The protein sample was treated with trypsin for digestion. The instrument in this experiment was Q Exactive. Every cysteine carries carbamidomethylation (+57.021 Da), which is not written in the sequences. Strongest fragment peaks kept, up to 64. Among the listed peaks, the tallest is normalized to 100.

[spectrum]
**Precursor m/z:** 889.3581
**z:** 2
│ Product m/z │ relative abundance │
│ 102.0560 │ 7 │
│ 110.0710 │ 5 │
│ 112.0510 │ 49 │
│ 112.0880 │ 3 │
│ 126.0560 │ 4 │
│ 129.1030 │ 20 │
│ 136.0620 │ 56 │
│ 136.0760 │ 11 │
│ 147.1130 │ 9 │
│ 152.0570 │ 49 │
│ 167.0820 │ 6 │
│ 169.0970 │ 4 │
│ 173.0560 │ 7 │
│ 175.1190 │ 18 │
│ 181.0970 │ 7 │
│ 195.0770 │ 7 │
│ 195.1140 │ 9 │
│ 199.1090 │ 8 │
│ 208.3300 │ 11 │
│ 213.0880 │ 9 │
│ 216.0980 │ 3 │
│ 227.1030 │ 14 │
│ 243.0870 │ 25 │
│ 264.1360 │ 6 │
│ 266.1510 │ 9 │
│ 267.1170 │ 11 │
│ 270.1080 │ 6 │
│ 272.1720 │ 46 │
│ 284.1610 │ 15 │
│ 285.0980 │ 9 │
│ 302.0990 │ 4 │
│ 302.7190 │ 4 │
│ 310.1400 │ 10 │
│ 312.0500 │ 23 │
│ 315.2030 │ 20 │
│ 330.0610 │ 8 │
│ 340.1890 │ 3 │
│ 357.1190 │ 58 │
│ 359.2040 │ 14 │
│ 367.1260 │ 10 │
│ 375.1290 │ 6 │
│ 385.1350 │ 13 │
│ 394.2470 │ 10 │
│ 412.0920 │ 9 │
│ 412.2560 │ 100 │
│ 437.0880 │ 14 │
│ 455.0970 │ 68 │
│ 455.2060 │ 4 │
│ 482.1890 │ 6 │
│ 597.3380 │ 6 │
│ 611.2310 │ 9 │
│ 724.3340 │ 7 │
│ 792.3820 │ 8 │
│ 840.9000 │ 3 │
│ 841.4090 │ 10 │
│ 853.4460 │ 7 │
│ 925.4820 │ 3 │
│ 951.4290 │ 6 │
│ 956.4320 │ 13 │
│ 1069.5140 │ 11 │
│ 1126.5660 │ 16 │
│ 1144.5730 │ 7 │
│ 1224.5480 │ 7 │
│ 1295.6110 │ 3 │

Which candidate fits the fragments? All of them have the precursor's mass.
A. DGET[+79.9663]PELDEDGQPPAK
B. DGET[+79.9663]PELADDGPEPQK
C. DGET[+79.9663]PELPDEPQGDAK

Option A.

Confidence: 99%
Fragment ions:
y4+	412.2560
y1-H2O+	129.1030
y3+	315.2030
y9+	956.4320
b4-H3PO4+	385.1350
y10+	1069.5140
y8+	841.4090
y4-H2O+	394.2470
y1+	147.1130
b6-H3PO4+	611.2310
internal-PPA	266.1510
Imm-E	102.0560
b2+	173.0560
y6+	597.3380
b5-H3PO4+	482.1890
b3+	302.0990
internal-PEL	340.1890
y12+	1295.6110